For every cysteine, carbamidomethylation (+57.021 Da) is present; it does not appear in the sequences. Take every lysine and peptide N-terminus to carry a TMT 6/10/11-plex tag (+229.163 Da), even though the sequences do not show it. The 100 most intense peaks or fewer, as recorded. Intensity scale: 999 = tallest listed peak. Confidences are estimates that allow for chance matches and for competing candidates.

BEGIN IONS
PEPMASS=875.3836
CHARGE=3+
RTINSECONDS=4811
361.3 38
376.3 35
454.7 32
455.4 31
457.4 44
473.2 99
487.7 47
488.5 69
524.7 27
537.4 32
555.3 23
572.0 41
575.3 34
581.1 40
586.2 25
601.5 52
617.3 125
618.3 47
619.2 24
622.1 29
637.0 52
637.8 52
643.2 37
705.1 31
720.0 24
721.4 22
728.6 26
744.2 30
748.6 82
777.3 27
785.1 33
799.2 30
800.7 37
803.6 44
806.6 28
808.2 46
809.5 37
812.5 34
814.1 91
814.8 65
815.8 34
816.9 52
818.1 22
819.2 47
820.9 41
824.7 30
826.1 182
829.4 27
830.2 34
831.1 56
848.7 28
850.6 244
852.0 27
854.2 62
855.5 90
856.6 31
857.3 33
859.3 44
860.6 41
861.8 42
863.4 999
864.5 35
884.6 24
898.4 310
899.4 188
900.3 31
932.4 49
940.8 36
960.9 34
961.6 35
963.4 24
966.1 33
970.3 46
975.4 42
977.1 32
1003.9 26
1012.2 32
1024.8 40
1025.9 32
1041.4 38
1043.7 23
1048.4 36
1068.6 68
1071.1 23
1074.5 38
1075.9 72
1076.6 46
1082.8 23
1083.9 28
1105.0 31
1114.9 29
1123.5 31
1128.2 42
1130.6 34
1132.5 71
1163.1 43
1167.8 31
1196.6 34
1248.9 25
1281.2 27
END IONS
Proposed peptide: SQSSSLLDMGNM(ox)SAS(ph)DLDVADR [60%] or SQSSSLLDM(ox)GNMSAS(ph)DLDVADR [15%] or SQSSSLLDMGNM(ox)S(ph)ASDLDVADR [10%]
Protein: Exocyst complex component 1 (EXOC1, Q9NV70)
Species: Homo sapiens
Matched peaks (best match): 361.3: y3, 575.3: y5, 970.3: y8, 748.6: b12(2+)

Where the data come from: Sample: Homo sapiens. Recorded for this sample: strain: HEK293T; material: cells; extract: phosphopeptide enrichment (Fe-NTA); fraction: 5. The proteins had been digested by trypsin. Instrument: Orbitrap Fusion Lumos (fragmentation by CID). Fragment tolerance: 0.5 m/z.